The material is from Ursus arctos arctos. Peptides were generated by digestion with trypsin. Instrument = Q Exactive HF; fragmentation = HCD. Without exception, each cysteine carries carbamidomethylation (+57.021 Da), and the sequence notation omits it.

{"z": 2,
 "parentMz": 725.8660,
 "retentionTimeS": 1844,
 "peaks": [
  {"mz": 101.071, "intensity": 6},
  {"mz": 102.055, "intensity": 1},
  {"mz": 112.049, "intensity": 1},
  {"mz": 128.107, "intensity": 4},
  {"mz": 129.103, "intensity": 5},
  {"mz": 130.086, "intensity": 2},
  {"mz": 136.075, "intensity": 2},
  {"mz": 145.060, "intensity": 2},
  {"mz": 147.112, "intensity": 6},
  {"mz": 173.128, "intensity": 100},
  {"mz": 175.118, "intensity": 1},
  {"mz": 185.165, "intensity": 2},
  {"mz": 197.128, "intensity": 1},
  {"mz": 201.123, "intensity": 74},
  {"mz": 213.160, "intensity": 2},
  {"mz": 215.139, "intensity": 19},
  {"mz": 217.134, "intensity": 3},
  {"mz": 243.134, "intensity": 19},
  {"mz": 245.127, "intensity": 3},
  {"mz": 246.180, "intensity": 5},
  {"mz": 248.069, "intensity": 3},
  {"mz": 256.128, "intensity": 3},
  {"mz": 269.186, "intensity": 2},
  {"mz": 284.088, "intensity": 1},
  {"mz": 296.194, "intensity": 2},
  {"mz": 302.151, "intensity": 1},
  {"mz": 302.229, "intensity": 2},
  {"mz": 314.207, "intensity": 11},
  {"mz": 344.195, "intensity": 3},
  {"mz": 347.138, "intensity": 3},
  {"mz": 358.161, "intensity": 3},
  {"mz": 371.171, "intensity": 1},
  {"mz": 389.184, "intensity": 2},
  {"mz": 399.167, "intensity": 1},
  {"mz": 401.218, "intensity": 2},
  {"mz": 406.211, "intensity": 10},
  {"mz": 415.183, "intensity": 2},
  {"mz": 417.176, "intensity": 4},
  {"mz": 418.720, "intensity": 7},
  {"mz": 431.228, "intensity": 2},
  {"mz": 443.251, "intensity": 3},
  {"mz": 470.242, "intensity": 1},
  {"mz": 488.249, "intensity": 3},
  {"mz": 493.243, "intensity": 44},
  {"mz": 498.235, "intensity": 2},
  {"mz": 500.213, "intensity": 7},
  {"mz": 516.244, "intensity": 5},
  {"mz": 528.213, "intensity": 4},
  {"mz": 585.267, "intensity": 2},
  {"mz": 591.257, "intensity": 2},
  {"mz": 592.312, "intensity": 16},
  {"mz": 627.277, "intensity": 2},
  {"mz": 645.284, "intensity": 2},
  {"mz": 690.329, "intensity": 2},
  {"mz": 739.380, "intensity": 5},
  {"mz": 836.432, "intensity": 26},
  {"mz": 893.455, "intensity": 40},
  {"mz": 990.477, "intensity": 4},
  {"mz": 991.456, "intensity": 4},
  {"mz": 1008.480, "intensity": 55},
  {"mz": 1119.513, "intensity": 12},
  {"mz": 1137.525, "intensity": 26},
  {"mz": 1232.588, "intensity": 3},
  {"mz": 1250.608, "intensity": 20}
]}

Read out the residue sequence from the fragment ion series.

Charge 2+ and m/z 725.8660 put the neutral mass of the precursor at 1449.717 Da.

y ions, from the C-terminus, starting at water plus a proton (19.018):
y1 147.112: +128.094 = K
y2 246.180: +99.068 = V
y3 406.211: +160.031 = C(+57.02)
y4 493.243: +87.032 = S
y5 592.312: +99.069 = V
y6 739.380: +147.068 = F
y7 836.432: +97.052 = P
y8 893.455: +57.023 = G
y9 1008.480: +115.025 = perhaps D
y10 1137.525: +129.045 = E
y11 1250.608: +113.083 = L/I
From the final y ion to the whole peptide (MH+): 200.12 = a gap that fits L/I + S, or T + V (order open)

With a proton (1.007) as the starting point, the b ladder from the N-terminus reads:
b2 201.123: +200.116 = a gap that fits L/I + S, or T + V (order open)
b3 314.207: +113.084 = L/I
b4 443.251: +129.044 = E

That gives [gap 200.116]LE[gap 115.025]GPFVSCVK; these steps do not settle the rest. Any L could be I.

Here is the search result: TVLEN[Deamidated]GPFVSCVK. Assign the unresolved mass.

Gap 200.116 -> TV (200.116)
Gap 115.025 -> N[Deamidated] (115.027)
Peptide mass: 1449.717 Da (calculated).

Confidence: 0.99
Assignments: a_2 (173.128), b_2 (201.123), y_9 (1008.480), y_4 (493.243), y_8 (893.455), y_7 (836.432), y_10 (1137.525), y_11 (1250.608), internal LE-CO (215.139), internal LE (243.134), y_5 (592.312), y_10-H2O (1119.513), b_3 (314.207), y_3 (406.211), y_7^2 (418.720), y_1 (147.112), y_6 (739.380), y_1-H2O (129.103), y_2 (246.180), y_9-NH3 (991.456), internal N[Deamidated]GPF (417.176), y_9-H2O (990.477), internal SC (248.069), internal VSC (347.138), internal PF-CO (217.134), internal PFV (344.195), internal PF (245.127), internal LEN[Deamidated] (358.161), y_11-H2O (1232.588), b_4 (443.251), b_3-H2O (296.194), internal LEN[Deamidated]G (415.183), internal VL (213.160), y_3-NH3 (389.184), y_1-NH3 (130.086), internal PFVSC (591.257), internal GPFV (401.218), internal VL-CO (185.165), internal PFVS (431.228), internal PFVSCV (690.329), imm. E (102.055), internal GPF (302.151)